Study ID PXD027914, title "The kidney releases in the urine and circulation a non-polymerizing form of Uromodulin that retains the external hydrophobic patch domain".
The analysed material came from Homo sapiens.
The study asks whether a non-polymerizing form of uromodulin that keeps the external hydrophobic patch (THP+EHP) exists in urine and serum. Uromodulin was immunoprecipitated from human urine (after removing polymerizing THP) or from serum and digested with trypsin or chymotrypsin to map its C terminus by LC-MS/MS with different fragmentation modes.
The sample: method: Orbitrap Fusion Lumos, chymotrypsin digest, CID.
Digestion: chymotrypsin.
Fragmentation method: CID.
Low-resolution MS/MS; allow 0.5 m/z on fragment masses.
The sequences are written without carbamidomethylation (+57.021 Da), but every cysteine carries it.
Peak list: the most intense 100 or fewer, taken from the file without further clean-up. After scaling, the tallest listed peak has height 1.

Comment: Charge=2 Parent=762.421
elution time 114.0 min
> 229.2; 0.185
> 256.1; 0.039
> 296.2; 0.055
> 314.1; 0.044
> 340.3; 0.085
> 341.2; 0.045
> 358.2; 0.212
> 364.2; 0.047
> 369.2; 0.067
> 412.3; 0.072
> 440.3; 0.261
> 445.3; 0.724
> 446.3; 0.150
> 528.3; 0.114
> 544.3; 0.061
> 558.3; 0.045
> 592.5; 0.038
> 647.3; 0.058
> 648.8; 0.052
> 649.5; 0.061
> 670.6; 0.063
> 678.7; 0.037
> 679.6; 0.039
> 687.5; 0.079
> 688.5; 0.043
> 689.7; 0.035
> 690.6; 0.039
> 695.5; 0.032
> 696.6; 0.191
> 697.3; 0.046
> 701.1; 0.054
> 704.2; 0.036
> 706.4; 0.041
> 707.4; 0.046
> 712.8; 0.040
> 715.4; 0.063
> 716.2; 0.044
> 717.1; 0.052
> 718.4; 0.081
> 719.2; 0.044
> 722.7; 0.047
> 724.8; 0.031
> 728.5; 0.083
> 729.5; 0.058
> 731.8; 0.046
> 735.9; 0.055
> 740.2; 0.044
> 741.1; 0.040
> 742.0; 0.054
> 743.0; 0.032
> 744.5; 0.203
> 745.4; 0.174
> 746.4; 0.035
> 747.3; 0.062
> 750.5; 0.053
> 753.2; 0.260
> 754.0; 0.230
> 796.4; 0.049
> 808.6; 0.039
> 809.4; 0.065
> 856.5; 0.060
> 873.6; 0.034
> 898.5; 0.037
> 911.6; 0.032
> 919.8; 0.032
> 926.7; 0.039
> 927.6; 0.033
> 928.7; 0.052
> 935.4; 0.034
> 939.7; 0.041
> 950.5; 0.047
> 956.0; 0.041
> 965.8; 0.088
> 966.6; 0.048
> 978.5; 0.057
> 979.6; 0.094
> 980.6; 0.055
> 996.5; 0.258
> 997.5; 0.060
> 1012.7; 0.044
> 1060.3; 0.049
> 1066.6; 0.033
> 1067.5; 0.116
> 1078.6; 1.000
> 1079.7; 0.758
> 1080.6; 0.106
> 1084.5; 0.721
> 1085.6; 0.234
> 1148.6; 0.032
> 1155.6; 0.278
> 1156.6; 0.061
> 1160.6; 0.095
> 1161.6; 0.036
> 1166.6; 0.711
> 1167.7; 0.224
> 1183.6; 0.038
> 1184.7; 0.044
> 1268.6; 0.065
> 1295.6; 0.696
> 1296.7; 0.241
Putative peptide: GVVLAPDGSTVAVEPL, probability 0.99
PTMs: none | Intensity explained: 42% | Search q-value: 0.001 | Stretches of unproven order: G1-V3, P6-S9, T10-V11, P15-L16
Fragment matches:
- y11, 1084.5
- b13, 1166.6
- b14, 1295.6
- y12, 1155.6
- b5, 440.3
- b11, 996.5
- b14 isotope, 1296.7
- y11 isotope, 1085.6
- b13 isotope, 1167.7
- y3, 358.2
- y2, 229.2
- b12, 1067.5
- y5, 528.3
- y3-18, 340.3
- y7, 728.5
- a5, 412.3
- b4, 369.2
- y13, 1268.6
- y12 isotope, 1156.6
- b11 isotope, 997.5
- b11-18, 978.5
- b9, 796.4
- b3, 256.1
- y11-18, 1066.6
- b13-18, 1148.6